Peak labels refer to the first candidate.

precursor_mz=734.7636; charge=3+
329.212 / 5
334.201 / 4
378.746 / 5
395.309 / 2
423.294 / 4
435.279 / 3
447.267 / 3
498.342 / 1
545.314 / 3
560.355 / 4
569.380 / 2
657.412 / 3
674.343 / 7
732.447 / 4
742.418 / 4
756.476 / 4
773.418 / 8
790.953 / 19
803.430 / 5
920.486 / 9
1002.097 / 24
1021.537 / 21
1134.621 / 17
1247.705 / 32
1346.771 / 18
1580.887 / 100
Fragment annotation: 545.314 [y4]; 674.343 [y5 +E]; 773.418 [y6 +V]; 920.486 [y7 +F]; 1021.537 [y8 +T]; 1134.621 [y9 +L]; 1247.705 [y10 +L]; 1346.771 [y11 +V]; 742.418 [y12 2+ +H]; 1580.887 [y13 +P]; 790.953 [y13 2+]; 1002.097 [y17 2+]; 560.355 [PHVLL internal]; 657.412 [PVLLPH internal]
Plausible peptides:
1. AQPVLLPHVLLTFVEQLER	very high, 99%
Elemental formula: C103H168N26O27
Monoisotopic mass: 2201.2572 Da
Share of listed intensity explained: 86%
Bond coverage: 11 of 18

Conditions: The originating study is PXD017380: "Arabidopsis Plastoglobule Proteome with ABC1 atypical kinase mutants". In terms of species, the sample is from Arabidopsis thaliana. Sample conditions: strain: Col-0; time: 2.5 weeks growth; medium: soil, 16 hour photoperiod. Protease: trypsin. Instrument of acquisition: Q Exactive.